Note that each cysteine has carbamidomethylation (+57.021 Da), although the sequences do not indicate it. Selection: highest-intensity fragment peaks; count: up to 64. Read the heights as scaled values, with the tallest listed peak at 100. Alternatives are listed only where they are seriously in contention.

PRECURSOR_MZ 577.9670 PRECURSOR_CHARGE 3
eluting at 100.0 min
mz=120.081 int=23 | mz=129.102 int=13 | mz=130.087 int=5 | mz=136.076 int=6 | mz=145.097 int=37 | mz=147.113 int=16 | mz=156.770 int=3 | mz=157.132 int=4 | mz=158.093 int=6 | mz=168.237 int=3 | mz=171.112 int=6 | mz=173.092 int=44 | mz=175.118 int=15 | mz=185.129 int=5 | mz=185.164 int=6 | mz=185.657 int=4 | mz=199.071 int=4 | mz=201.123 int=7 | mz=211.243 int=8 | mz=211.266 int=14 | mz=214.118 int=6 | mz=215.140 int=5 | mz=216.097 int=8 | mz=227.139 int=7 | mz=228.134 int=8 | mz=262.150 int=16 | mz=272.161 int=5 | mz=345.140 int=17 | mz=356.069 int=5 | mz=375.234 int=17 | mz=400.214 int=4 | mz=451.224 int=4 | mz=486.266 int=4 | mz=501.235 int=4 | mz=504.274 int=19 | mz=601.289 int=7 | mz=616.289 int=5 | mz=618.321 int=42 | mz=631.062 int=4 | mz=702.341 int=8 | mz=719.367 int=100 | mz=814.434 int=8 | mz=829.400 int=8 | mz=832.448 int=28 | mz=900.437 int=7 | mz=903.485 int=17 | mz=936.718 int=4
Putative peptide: TAVQSEVNALTNELSR 99%
Modifications: none; Chemical formula: C71H122N22O28; Calculated mass: 1730.8799 Da; Mass error: -0.4 ppm; Matched intensity: 77%; Bonds covered: 12 of 15; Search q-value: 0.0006; Neutral mass: 1730.879 Da; Order taken from the database: T1-A2, S5-E6, V7-N8
Fragment assignments: a2 145.097, int(AL-CO) 157.132, y1-NH3 158.093, int(AV) 171.112, b2 173.092, y1 175.118, int(AL) 185.129, int(LS) 201.123, int(VN) 214.118, int(LT) 215.140, int(QS) 216.097, int(VQ) 228.134, y2 262.150, b3 272.161, int(QSE) 345.140, y3 375.234, b4 400.214, y4-H2O 486.266, y4 504.274, y5-NH3 601.289, b6 616.289, y5 618.321, y6-NH3 702.341, y6 719.367, y7-H2O 814.434, b8 829.400, y7 832.448, b9 900.437, y8 903.485

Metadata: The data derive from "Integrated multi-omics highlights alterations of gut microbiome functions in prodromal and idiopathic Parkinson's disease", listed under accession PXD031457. Recorded for this sample: organism: human gut metagenome; material: feces. For digestion, trypsin was used. Measured on Q Exactive HF.